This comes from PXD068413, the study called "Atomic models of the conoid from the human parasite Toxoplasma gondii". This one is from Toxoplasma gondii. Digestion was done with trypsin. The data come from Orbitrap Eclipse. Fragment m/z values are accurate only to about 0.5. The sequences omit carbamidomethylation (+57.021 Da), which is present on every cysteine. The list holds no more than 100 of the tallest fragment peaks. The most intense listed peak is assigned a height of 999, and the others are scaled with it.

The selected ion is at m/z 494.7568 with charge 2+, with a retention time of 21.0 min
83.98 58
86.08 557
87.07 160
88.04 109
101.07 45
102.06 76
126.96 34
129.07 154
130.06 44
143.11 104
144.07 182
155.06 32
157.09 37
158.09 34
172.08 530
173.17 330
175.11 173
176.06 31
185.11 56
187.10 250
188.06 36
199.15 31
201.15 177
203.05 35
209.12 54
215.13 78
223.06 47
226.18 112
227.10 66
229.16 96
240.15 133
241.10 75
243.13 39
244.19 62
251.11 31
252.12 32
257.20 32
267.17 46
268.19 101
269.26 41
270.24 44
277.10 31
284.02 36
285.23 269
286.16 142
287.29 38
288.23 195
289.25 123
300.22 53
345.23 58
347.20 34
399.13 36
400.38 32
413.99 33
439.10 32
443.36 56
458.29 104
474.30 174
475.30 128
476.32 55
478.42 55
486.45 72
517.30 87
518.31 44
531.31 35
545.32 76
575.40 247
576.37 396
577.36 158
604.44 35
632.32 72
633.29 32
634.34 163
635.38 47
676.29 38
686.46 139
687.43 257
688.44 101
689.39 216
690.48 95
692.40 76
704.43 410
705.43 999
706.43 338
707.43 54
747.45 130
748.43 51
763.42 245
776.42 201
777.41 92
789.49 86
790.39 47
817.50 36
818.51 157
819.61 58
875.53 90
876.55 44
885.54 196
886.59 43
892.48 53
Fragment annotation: 175.11 is y1, 288.23 is y2, 474.30 is y4, 575.40 is y5, 704.43 is y6, 817.50 is y7, 172.08 is b2, 285.23 is b3, 157.09 is y1-H2O, 270.24 is y2-H2O, 155.06 is b2-NH3, 267.17 is b3-H2O, 268.19 is b3-NH3, 144.07 is a2, 257.20 is a3, 86.08 is imm. L/I
Leading candidate: NGIETGEIR (prob. 99%)
PTMs: none
Precursor mass error: +0.5 ppm
Protein: Uncharacterized protein (TGME49_225020, S8G5Q1)
Residues: 949-957
Measured neutral mass: 987.499 Da
Residues whose order the peaks leave open: N1-G2, G6-E7